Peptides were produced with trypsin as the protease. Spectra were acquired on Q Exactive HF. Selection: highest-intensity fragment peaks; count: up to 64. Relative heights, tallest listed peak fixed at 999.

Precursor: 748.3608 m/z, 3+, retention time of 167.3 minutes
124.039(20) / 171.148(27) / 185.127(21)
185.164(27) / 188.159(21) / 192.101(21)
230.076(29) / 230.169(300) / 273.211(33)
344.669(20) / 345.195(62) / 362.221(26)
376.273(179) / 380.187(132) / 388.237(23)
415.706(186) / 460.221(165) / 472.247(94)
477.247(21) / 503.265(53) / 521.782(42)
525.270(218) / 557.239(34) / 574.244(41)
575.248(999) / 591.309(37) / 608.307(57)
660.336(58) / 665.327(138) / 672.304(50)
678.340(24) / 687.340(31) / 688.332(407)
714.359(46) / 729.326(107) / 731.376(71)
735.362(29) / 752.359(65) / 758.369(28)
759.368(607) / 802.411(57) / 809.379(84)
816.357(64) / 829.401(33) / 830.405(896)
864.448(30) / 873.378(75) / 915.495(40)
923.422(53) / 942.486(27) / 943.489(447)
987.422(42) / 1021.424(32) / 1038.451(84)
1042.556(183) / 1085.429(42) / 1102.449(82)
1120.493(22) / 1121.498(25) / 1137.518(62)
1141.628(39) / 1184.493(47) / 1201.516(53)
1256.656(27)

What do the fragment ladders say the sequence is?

Neutral precursor mass: 2242.061 Da, from m/z 748.3608 at charge 3+.

The y series is read from the C-terminus and starts from water plus a proton (19.018):
y1 376.273: +357.255 = K(+229.16)
y2 525.270: +148.997 = C(+45.99)
y3 672.304: +147.034 = M(+15.99)
y4 729.326: +57.022 = G
y5 816.357: +87.031 = S
y6 873.378: +57.021 = G
y7 987.422: +114.044 = N
y8 1102.449: +115.027 = D
y9 1201.516: +99.067 = V
From the last y ion up to MH+: 1041.55 = an unresolved gap

b ladder, read from the N-terminal end, beginning with a proton (1.007):
b1 345.195: +344.188 = D with the terminal +229.16
b2 460.221: +115.026 = D
b3 575.248: +115.027 = D
b4 688.332: +113.084 = L/I
b5 759.368: +71.036 = A
b6 830.405: +71.037 = A
b7 943.489: +113.084 = L/I
b8 1042.556: +99.067 = V
b9 1141.628: +99.072 = V
b10 1256.656: +115.028 = D

The spectrum matches [TMT6plex]-DDDIAALVVDNGSGM[Oxidation]C[Methylthio]K[TMT6plex], whose calculated mass is 2242.069 Da. The steps do not tell L from I, so the letters chosen there are not shown by the ladders.

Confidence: 99%
Explained peaks: 185.13 [IA internal] | 230.08 [DN internal] | 230.17 [tag ion] | 345.20 [b1] | 376.27 [y1] | 460.22 [b2] | 525.27 [y2] | 557.24 [b3-H2O] | 575.25 [b3] | 608.31 [y3-CH4SO] | 660.34 [a4] | 665.33 [y4-CH4SO] | 672.30 [y3] | 688.33 [b4] | 729.33 [y4] | 731.38 [a5] | 752.36 [y5-CH4SO] | 759.37 [b5] | 802.41 [a6] | 809.38 [y6-CH4SO] | 816.36 [y5] | 830.41 [b6] | 873.38 [y6] | 915.50 [a7] | 923.42 [y7-CH4SO] | 943.49 [b7] | 987.42 [y7] | 1038.45 [y8-CH4SO] | 1042.56 [b8] | 1085.43 [y8-NH3] | 1102.45 [y8] | 1137.52 [y9-CH4SO] | 1141.63 [b9] | 1184.49 [y9-NH3] | 1201.52 [y9] | 1256.66 [b10]